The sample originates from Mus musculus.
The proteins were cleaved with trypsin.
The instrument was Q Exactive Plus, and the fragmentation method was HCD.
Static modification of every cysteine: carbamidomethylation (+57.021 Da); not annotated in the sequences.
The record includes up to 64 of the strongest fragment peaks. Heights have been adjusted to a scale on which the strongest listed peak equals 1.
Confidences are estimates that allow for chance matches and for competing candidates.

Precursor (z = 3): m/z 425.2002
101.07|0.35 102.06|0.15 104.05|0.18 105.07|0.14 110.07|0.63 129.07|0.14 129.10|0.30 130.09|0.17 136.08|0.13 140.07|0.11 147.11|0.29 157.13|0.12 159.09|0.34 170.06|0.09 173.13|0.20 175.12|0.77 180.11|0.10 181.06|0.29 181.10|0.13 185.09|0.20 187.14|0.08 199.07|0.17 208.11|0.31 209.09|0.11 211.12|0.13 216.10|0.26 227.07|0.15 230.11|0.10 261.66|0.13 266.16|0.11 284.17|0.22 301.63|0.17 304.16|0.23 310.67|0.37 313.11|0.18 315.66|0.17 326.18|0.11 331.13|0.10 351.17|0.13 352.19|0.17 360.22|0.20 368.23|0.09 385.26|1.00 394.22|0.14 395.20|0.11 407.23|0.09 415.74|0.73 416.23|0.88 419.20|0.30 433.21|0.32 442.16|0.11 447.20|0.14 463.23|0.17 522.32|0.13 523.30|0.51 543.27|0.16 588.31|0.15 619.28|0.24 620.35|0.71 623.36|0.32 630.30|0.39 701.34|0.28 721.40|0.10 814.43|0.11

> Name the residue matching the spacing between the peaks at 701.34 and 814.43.
The two peaks differ by 113.09; this matches leucine or isoleucine (L/I), residue mass 113.08.

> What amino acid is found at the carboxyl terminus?
K = lysine.

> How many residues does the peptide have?
Number of residues: 11.

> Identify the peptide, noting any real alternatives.
EDSQLASMQHK
P(correct): 0.99

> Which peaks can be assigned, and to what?
Q immonium = 101.07 | a1 = 102.06 | M immonium = 104.05 | H immonium = 110.07 | y1-H2O = 129.10 | y1-NH3 = 130.09 | y1 = 147.11 | b2-H2O = 227.07 | y2-H2O = 266.16 | y2 = 284.17 | int(DSQ-H2O) = 313.11 | y5^2 = 315.66 | int(DSQ) = 331.13 | y6^2 = 351.17 | y3-H2O = 394.22 | y3-NH3 = 395.20 | b4-H2O = 442.16 | y8-NH3^2 = 463.23 | y4 = 543.27 | y5 = 630.30 | y6 = 701.34 | y7 = 814.43

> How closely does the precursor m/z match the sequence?
The computed m/z is 425.1996; the error is therefore +1.5 ppm.

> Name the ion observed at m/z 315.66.
m/z 315.66: y5^2, the last 5 residues (SMQHK), charge 2+.

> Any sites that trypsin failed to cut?
No missed sites.